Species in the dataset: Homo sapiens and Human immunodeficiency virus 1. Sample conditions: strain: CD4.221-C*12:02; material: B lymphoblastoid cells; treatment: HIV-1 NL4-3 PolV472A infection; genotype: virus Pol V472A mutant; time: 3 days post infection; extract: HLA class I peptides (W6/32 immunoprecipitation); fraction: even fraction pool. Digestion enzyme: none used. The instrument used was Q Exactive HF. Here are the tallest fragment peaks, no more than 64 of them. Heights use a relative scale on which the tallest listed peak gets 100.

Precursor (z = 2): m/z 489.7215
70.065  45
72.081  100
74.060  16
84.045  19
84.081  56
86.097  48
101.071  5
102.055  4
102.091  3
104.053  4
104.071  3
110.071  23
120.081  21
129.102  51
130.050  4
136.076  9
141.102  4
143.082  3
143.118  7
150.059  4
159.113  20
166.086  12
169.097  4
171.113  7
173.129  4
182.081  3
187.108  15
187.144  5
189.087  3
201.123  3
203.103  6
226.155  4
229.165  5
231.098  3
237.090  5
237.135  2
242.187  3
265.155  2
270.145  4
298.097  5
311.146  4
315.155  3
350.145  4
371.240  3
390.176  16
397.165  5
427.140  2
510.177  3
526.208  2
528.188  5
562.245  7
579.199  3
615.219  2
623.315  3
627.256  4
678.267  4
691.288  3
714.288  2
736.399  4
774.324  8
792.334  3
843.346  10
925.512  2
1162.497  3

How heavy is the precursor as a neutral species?
The expression (m/z − 1.00728) × 2 evaluates to 977.428 Da.

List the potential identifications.
VSTECGHVF
P(correct): 99%

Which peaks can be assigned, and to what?
72.081 immonium V; 110.071 immonium H; 120.081 immonium F; 159.113 a2+; 84.045 immonium E-H2O; 74.060 immonium T; 187.108 b2+; 166.086 y1+; 774.324 y7-H2O+; 562.245 y5+; 298.097 internal CGH; 397.165 internal CGHV; 169.097 b2-H2O+; 102.055 immonium E; 270.145 b3-H2O+; 792.334 y7+; 691.288 y6+; 714.288 b7+; 427.140 internal ECGH; 265.155 y2+

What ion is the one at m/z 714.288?
Identity of m/z 714.288: b7+ - the first 7 residues (VSTECGH), charge 1+.